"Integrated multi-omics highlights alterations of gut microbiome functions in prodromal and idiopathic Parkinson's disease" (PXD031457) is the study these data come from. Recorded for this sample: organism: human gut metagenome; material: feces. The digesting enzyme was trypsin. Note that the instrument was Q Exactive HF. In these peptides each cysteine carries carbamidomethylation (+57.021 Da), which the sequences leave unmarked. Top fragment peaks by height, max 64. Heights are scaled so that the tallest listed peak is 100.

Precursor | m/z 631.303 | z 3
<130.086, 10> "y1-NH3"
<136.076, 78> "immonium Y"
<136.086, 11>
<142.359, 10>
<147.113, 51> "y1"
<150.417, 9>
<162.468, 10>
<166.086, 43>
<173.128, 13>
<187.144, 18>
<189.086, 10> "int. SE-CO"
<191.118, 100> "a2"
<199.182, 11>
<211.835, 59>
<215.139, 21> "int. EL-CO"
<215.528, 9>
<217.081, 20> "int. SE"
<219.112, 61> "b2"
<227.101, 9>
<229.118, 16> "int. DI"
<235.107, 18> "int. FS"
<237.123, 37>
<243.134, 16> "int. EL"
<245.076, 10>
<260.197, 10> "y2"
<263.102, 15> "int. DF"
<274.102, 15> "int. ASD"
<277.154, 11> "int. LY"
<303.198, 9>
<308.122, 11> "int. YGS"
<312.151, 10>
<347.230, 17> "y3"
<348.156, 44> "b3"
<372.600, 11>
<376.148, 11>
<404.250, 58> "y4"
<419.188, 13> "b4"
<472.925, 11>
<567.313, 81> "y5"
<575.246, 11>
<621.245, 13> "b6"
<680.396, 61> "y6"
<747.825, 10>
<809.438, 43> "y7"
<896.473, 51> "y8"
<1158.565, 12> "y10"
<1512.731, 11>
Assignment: AFEASDIDFSELYGSLK, probability 99%
Modifications: none
Chemical formula: C86H126N18O30
Calculated monoisotopic mass: 1890.8887 Da
Cleavages seen: 13 of 16
Measured neutral mass: 1890.887 Da
Stretches of unproven order: A1-F2, S5-D6, D8-F9